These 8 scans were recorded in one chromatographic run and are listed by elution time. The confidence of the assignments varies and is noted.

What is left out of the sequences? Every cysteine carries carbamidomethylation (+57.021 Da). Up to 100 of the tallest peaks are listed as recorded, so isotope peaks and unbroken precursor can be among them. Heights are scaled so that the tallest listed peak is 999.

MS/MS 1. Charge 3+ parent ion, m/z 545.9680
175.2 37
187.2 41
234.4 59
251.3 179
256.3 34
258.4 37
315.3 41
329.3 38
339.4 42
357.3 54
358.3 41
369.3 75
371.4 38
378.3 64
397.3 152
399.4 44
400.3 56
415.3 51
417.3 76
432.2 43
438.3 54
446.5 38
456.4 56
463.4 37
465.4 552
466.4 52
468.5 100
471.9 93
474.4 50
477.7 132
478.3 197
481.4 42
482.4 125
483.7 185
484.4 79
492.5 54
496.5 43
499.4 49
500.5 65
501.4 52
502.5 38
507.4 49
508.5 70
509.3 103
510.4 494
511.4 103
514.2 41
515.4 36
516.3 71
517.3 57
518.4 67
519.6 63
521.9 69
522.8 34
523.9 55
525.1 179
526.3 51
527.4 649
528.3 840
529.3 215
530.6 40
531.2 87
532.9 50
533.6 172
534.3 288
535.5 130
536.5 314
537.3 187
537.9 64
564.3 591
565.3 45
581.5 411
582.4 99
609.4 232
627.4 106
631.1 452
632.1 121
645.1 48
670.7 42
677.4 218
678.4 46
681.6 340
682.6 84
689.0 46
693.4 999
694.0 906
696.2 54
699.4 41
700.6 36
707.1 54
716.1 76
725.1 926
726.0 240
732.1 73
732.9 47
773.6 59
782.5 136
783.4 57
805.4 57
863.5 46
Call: ADSTVLLHVTHSNLK via the M+1 peak
Probability: 98%
Explained peaks: 187.2 -> b2 | 468.5 -> y8^2 | 483.7 -> y13^3 | 510.4 -> b10-H2O^2 | 525.1 -> y9^2 | 581.5 -> y10^2 | 631.1 -> y11^2 | 681.6 -> y12^2 | 699.4 -> y6 | 725.1 -> y13^2 | 782.5 -> y14^2

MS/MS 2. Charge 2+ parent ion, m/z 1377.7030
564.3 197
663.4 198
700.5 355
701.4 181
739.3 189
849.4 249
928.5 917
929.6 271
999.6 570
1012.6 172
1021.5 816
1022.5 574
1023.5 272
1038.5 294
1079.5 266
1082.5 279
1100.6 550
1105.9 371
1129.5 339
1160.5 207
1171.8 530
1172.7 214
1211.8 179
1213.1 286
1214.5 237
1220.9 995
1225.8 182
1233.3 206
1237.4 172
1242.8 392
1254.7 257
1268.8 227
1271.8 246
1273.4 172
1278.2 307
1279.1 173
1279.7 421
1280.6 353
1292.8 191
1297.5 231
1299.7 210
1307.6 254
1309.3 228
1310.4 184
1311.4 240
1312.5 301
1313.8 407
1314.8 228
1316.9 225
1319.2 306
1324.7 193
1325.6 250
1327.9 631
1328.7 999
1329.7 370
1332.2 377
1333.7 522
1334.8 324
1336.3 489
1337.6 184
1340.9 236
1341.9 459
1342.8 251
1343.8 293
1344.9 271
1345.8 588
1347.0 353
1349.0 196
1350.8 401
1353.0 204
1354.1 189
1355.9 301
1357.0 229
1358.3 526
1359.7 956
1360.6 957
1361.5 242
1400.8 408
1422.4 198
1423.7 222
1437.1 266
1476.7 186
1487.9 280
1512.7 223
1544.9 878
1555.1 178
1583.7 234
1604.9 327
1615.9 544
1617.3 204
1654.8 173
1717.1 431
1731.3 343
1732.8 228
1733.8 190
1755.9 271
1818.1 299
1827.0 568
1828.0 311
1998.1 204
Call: AKDPAGGAAPTTTAGSSAAATAPAATAATVAR
Probability: 99%
Explained peaks: 739.3 -> b9 | 928.5 -> y10 | 929.6 -> y10+i | 999.6 -> y11 | 1021.5 -> b12-NH3 | 1022.5 -> b12-NH3+i | 1038.5 -> b12 | 1079.5 -> y25^2 | 1100.6 -> y12 | 1171.8 -> y13 | 1172.7 -> y13+i | 1220.9 -> y29^2 | 1242.8 -> y14 | 1278.2 -> y30^2 | 1313.8 -> y15 | 1314.8 -> y15+i | 1337.6 -> b16-NH3 | 1400.8 -> y16 | 1423.7 -> b17-H2O | 1487.9 -> y17 | 1512.7 -> b18 | 1544.9 -> y18 | 1615.9 -> y19 | 1654.8 -> b20 | 1717.1 -> y20 | 1755.9 -> b21 | 1818.1 -> y21 | 1827.0 -> b22 | 1828.0 -> b22+i

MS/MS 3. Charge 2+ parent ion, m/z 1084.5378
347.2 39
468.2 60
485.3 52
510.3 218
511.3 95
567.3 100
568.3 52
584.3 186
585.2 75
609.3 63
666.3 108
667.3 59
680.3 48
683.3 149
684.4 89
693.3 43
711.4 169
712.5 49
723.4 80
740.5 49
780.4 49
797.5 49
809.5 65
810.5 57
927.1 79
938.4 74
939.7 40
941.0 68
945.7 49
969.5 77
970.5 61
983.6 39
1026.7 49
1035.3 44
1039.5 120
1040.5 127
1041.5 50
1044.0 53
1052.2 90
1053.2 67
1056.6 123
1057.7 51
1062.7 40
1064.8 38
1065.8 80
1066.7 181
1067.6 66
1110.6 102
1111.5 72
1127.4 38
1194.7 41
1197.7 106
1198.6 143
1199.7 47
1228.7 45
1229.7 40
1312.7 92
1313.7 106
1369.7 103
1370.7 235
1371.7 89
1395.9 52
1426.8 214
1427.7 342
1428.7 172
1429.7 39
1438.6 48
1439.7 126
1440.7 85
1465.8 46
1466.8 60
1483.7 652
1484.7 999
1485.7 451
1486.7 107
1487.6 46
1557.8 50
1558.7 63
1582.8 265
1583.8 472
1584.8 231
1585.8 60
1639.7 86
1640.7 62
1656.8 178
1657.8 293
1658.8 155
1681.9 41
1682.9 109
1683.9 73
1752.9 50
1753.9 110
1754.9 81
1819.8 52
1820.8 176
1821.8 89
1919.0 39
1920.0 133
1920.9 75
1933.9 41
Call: NAEVAVVGGGDSATEEAVYVTK via the M+2 peak
Probability: 99%
Explained peaks: 347.2 -> y3 | 468.2 -> b5-NH3 | 485.3 -> b5 | 510.3 -> y4 | 511.3 -> y4+i | 567.3 -> b6-NH3 | 584.3 -> b6 | 585.2 -> b6+i | 609.3 -> y5 | 666.3 -> b7-NH3 | 667.3 -> b7-NH3+i | 680.3 -> y6 | 683.3 -> b7 | 723.4 -> b8-NH3 | 740.5 -> b8 | 780.4 -> b9-NH3 | 797.5 -> b9 | 809.5 -> y7 | 938.4 -> y8 | 969.5 -> b11 | 970.5 -> b11+i | 1039.5 -> y9 | 1056.6 -> b12 | 1057.7 -> b12+i | 1110.6 -> y10 | 1111.5 -> y10+i | 1127.4 -> b13 | 1197.7 -> y11 | 1228.7 -> b14 | 1229.7 -> b14+i | 1312.7 -> y12 | 1369.7 -> y13 | 1426.8 -> y14 | 1465.8 -> y15-H2O | 1483.7 -> y15 | 1486.7 -> b16 | 1487.6 -> b16+i | 1557.8 -> b17 | 1582.8 -> y16 | 1639.7 -> b18-NH3 | 1640.7 -> b18-NH3+i | 1656.8 -> b18 | 1681.9 -> y17 | 1752.9 -> y18 | 1819.8 -> b19 | 1919.0 -> b20

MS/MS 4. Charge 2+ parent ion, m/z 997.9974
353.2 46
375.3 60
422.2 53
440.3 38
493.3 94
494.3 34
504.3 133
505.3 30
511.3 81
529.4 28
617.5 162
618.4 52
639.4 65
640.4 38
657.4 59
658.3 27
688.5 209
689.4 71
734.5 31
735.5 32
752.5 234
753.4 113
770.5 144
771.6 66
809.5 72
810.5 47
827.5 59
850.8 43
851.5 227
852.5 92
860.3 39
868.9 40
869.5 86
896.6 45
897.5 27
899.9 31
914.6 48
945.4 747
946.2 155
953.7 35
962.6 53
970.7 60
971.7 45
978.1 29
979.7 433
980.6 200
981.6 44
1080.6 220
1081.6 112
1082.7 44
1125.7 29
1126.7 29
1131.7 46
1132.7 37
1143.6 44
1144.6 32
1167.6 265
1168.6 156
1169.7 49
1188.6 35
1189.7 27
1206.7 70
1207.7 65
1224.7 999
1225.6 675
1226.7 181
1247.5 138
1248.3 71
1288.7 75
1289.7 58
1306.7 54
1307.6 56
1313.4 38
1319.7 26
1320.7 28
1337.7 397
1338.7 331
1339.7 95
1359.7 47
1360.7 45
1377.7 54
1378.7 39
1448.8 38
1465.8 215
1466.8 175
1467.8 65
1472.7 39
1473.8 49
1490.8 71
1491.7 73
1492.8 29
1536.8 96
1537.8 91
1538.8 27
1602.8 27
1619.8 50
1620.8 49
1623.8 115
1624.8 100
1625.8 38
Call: EQLSAQLGSTQYALEEAR via the M+1 peak
Probability: 99%
Explained peaks: 353.2 -> b3-H2O | 375.3 -> y3 | 440.3 -> b4-H2O | 504.3 -> y4 | 505.3 -> y4+i | 511.3 -> b5-H2O | 529.4 -> b5 | 617.5 -> y5 | 618.4 -> y5+i | 639.4 -> b6-H2O | 657.4 -> b6 | 658.3 -> b6+i | 688.5 -> y6 | 689.4 -> y6+i | 752.5 -> b7-H2O | 770.5 -> b7 | 771.6 -> b7+i | 809.5 -> b8-H2O | 827.5 -> b8 | 851.5 -> y7 | 852.5 -> y7+i | 896.6 -> b9-H2O | 914.6 -> b9 | 979.7 -> y8 | 980.6 -> y8+i | 1080.6 -> y9 | 1081.6 -> y9+i | 1125.7 -> b11-H2O | 1143.6 -> b11 | 1144.6 -> b11+i | 1167.6 -> y10 | 1168.6 -> y10+i | 1206.7 -> y11-H2O | 1224.7 -> y11 | 1225.6 -> y11+i | 1288.7 -> b12-H2O | 1306.7 -> b12 | 1307.6 -> b12+i | 1319.7 -> y12-H2O | 1320.7 -> y12-NH3 | 1337.7 -> y12 | 1338.7 -> y12+i | 1359.7 -> b13-H2O | 1377.7 -> b13 | 1378.7 -> b13+i | 1448.8 -> y13-NH3 | 1465.8 -> y13 | 1466.8 -> y13+i | 1472.7 -> b14-H2O | 1473.8 -> b14-NH3 | 1490.8 -> b14 | 1491.7 -> b14+i | 1536.8 -> y14 | 1537.8 -> y14+i | 1602.8 -> b15-NH3 | 1623.8 -> y15 | 1624.8 -> y15+i

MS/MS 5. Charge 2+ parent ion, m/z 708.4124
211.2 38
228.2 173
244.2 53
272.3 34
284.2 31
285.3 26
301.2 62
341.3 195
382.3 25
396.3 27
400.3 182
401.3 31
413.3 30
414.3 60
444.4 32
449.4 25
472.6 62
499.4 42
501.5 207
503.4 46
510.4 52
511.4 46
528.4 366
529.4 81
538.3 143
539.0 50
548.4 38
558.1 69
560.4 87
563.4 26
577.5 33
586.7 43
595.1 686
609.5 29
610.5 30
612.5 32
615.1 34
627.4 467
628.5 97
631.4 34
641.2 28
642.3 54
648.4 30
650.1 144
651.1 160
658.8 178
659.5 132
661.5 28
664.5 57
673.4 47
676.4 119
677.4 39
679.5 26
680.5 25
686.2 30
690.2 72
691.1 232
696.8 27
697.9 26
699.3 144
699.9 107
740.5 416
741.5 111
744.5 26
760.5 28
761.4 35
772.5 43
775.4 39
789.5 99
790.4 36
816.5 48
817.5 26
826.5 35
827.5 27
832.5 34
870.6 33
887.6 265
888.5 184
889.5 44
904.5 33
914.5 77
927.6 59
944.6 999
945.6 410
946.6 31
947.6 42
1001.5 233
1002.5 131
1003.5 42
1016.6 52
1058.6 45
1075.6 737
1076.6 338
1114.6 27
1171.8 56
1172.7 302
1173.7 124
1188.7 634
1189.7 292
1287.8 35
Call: VQIMGFLVQRPK
Probability: 99%
Explained peaks: 211.2 -> b2-NH3 | 228.2 -> b2 | 244.2 -> y2 | 341.3 -> b3 | 382.3 -> y3-H2O | 400.3 -> y3 | 401.3 -> y3+i | 501.5 -> a5 | 510.4 -> y4-H2O | 528.4 -> y4 | 538.3 -> y9^2 | 595.1 -> y10^2 | 609.5 -> y5-H2O | 610.5 -> y5-NH3 | 627.4 -> y5 | 628.5 -> y5+i | 648.4 -> a6 | 658.8 -> y11^2 | 676.4 -> b6 | 677.4 -> b6+i | 699.3 -> p-H2O^2 | 740.5 -> y6 | 741.5 -> y6+i | 772.5 -> b7-NH3 | 789.5 -> b7 | 790.4 -> b7+i | 887.6 -> y7 | 927.6 -> y8-NH3 | 944.6 -> y8 | 945.6 -> y8+i | 1016.6 -> b9 | 1058.6 -> y9-NH3 | 1075.6 -> y9 | 1076.6 -> y9+i | 1172.7 -> b10 | 1173.7 -> b10+i | 1188.7 -> y10 | 1189.7 -> y10+i

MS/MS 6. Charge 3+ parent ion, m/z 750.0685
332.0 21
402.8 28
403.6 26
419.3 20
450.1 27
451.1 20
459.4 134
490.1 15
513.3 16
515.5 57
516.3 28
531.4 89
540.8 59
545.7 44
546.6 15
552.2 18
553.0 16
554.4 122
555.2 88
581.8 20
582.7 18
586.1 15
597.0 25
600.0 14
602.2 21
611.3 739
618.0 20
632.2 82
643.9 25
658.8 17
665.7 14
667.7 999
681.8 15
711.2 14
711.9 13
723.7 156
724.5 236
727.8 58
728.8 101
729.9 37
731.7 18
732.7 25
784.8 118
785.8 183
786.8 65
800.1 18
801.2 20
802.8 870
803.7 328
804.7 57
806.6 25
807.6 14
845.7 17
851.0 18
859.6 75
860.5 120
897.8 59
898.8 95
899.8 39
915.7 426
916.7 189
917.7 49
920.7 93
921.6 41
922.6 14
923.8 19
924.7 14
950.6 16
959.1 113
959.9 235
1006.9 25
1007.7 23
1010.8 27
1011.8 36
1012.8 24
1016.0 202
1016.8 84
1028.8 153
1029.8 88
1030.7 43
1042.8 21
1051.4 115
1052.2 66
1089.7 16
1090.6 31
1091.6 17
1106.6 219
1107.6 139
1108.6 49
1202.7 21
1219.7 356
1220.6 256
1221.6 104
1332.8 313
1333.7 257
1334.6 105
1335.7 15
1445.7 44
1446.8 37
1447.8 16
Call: VPLSDMYN(+0.98)WLIIGNTQALAK
Probability: 80%
Explained peaks: 554.4 -> b9^2 | 611.3 -> b10^2 | 667.7 -> b11^2 | 802.8 -> y8 | 806.6 -> b7 | 807.6 -> b7+i | 897.8 -> y9-H2O | 898.8 -> y9-NH3 | 899.8 -> y9-NH3+i | 915.7 -> y9 | 916.7 -> y9+i | 959.9 -> b17^2 | 1016.0 -> b18^2 | 1028.8 -> y10 | 1029.8 -> y10+i | 1042.8 -> b19-H2O^2 | 1090.6 -> b9-NH3 | 1091.6 -> b9-NH3+i | 1202.7 -> b10-H2O

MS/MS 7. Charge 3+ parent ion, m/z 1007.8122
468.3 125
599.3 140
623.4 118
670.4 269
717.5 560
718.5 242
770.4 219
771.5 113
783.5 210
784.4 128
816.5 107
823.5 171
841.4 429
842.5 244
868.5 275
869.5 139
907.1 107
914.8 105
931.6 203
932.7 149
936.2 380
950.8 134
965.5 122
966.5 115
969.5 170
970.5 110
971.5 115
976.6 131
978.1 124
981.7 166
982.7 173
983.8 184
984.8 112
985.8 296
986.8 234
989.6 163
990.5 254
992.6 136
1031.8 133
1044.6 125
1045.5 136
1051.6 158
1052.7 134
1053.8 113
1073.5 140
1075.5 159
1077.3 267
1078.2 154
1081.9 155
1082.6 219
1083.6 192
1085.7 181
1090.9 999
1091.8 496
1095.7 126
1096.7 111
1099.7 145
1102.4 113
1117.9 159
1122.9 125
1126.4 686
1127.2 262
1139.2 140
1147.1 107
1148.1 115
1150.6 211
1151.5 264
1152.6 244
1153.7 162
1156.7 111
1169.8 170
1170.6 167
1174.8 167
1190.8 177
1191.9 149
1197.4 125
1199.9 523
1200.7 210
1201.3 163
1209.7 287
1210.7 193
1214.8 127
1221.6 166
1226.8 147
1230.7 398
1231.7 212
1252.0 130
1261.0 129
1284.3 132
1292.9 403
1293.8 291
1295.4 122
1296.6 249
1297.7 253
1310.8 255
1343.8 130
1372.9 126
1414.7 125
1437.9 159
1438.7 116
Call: GDTYWFAPIVADAEAGFGGNLNAYELMK via the M+1 peak
Probability: 40%
Other possibilities: GDTYWFAPIVADAEAGFGGNLN(+0.98)AYELMK (prob. 25%); GDTYWFAPIVADAEAGFGGN(+0.98)LNAYELMK (prob. 20%)
Explained peaks for the first candidate: 623.4 -> b5 | 770.4 -> b6 | 771.5 -> b6+i | 841.4 -> b7 | 842.5 -> b7+i | 868.5 -> y7 | 869.5 -> y7+i | 936.2 -> y18^2 | 981.7 -> y8 | 985.8 -> y19^2 | 1051.6 -> b9 | 1052.7 -> b9+i | 1077.3 -> b21^2 | 1090.9 -> y21^2 | 1095.7 -> y9 | 1096.7 -> y9+i | 1126.4 -> y22^2 | 1150.6 -> b10 | 1169.8 -> b23^2 | 1199.9 -> y23^2 | 1209.7 -> y11 | 1210.7 -> y11+i | 1221.6 -> b11 | 1292.9 -> y24^2 | 1437.9 -> b27^2

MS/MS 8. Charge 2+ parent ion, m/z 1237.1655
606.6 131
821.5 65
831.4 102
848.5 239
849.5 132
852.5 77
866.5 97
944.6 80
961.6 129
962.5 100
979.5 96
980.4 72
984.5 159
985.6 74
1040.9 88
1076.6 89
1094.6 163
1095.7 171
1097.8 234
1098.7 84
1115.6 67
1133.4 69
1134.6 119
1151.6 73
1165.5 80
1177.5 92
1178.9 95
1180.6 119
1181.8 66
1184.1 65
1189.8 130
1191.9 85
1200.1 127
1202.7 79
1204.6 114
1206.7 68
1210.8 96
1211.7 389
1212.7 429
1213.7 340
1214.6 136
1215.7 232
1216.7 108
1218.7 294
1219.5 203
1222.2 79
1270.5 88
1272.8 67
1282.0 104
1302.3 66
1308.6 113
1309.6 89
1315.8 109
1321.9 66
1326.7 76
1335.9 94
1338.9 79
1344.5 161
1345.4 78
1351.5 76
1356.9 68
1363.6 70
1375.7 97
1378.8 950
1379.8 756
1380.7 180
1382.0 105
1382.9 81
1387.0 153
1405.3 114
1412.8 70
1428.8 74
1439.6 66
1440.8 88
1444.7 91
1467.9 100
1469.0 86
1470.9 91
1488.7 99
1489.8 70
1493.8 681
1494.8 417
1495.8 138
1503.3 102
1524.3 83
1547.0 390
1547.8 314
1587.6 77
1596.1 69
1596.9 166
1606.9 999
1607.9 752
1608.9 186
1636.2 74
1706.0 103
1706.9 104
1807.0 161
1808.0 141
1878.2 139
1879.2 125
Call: YNAFVATVLDPALITDVLAFYR via the M+1 peak
Probability: 90%
Explained peaks: 848.5 -> b8-H2O | 866.5 -> b8 | 961.6 -> b9-H2O | 979.5 -> b9 | 980.4 -> b9+i | 984.5 -> y8 | 985.6 -> y8+i | 1076.6 -> b10-H2O | 1094.6 -> b10 | 1097.8 -> y9 | 1098.7 -> y9+i | 1210.8 -> y10 | 1375.7 -> b13 | 1378.8 -> y12 | 1379.8 -> y12+i | 1488.7 -> b14 | 1489.8 -> b14+i | 1493.8 -> y13 | 1494.8 -> y13+i | 1606.9 -> y14 | 1607.9 -> y14+i | 1706.0 -> y15 | 1706.9 -> y15+i | 1807.0 -> y16 | 1808.0 -> y16+i | 1878.2 -> y17 | 1879.2 -> y17+i

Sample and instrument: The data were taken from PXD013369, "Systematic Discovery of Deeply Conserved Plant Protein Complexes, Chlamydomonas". Derived from Chlamydomonas reinhardtii. Digestion enzyme: trypsin. How were the ions fragmented? By CID. Fragment masses are of low resolution, good to about 0.5 m/z.